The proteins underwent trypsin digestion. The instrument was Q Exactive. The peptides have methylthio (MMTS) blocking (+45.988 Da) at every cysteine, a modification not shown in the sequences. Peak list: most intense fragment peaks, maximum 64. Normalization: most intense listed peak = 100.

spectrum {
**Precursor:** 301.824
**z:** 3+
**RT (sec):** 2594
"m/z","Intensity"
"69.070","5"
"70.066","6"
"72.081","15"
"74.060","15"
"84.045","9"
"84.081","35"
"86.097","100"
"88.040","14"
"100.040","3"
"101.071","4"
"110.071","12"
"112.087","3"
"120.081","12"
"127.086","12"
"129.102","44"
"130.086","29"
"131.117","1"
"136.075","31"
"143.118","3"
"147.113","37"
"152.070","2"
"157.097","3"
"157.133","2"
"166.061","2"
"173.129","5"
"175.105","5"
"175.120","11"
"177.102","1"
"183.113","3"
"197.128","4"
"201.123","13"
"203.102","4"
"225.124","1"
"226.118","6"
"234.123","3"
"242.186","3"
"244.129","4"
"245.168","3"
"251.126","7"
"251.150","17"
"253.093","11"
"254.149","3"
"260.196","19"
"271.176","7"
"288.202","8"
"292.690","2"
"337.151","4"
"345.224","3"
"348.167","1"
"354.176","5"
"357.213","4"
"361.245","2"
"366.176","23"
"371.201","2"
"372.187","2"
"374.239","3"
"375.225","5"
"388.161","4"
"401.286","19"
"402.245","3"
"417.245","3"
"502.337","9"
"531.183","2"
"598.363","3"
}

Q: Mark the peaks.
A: 74.060 y1++, 84.081 K-NH3 immonium, 86.097 L/I immonium, 88.040 D immonium, 110.071 H immonium, 129.102 y1-H2O+, 130.086 y1-NH3+, 136.075 Y immonium, 147.113 y1+, 242.186 y2-H2O+, 251.150 b2+, 253.093 int. HD, 260.196 y2+, 348.167 b3-H2O+, 357.213 y3-H2O+, 366.176 b3+, 375.225 y3+, 531.183 int. HDYD

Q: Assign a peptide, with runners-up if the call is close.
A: LHDYDLK
Estimated confidence: 95%

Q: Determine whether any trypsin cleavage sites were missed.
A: None.

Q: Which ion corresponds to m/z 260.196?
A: For m/z 260.196, the assignment is y2+: the last 2 residues (LK), charge 1+.

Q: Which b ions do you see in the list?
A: b2 and b3.